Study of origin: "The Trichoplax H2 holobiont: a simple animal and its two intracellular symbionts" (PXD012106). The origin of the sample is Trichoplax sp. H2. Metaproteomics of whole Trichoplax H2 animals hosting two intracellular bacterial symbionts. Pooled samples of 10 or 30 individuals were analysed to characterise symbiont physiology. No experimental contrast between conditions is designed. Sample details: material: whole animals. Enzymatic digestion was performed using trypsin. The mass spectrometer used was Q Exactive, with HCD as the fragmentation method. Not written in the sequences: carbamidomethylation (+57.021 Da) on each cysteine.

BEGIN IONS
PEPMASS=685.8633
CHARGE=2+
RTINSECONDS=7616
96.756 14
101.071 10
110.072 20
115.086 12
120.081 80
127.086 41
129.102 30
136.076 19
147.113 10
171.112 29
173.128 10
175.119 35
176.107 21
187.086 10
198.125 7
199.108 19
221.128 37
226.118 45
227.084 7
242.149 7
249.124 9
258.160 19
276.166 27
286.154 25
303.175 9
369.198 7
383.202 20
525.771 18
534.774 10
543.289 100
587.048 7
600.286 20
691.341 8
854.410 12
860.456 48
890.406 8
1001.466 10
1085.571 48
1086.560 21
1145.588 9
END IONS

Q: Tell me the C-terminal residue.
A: Arginine (R).

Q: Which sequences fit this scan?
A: VWPQGTGQLTQR
Certainty: secure, 99%

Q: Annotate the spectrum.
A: immonium Q (101.071), y1+ (175.119), a2+ (258.160), b2+ (286.154), y2+ (303.175), b3+ (383.202), y10-NH3++ (534.774), y10++ (543.289), b8+ (854.410), y8+ (860.456), y10+ (1085.571)

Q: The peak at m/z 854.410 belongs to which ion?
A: m/z 854.410 is due to b8+, that is, the first 8 residues (VWPQGTGQ), charge 1+.

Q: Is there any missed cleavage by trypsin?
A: None were missed.